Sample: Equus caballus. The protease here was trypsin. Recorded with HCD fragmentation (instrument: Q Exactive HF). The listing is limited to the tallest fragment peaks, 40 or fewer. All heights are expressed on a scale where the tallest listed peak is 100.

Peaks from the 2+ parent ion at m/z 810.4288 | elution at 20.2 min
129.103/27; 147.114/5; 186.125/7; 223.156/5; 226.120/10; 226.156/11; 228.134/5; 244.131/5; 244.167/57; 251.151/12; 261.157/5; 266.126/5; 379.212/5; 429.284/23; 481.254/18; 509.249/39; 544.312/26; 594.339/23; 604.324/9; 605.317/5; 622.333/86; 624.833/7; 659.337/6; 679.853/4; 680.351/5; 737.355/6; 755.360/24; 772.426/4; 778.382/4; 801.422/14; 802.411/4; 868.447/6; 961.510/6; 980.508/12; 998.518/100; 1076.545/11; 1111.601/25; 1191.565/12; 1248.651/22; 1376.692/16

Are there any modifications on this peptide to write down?
Nope.

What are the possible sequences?
GSVQHLPELDDGKPK
Posterior probability: 0.99
Competing matches: none in contention

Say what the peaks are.
y_1-H2O (129.103), y_1 (147.114), int. GK (186.125), int. HL-CO (223.156), b_3-H2O (226.120), y_2-H2O (226.156), int. VQ (228.134), b_3 (244.131), y_2 (244.167), int. HL (251.151), int. QH (266.126), int. QHL (379.212), y_4 (429.284), b_9^2+ (481.254), b_5 (509.249), y_5 (544.312), a_6 (594.339), b_6-H2O (604.324), b_6 (622.333), y_11^2+ (624.833), y_6 (659.337), y_12-H2O^2+ (679.853), y_12-NH3^2+ (680.351), y_7 (772.426), precursor-H2O^2+ (801.422), b_9 (961.510), y_9-H2O (980.508), y_9 (998.518), b_10 (1076.545), y_10 (1111.601), b_11 (1191.565), y_11 (1248.651), b_13 (1376.692)

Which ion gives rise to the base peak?
Ion: y_9. m/z: 998.518. Corresponds to the last 9 residues (PELDDGKPK), charge 1+.

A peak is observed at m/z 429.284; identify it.
m/z 429.284 is labelled y_4, which refers to the last 4 residues (GKPK), charge 1+.

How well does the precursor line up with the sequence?
By calculation the m/z is 810.4230, which means an error of +7.1 ppm.

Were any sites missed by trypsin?
Zero missed sites.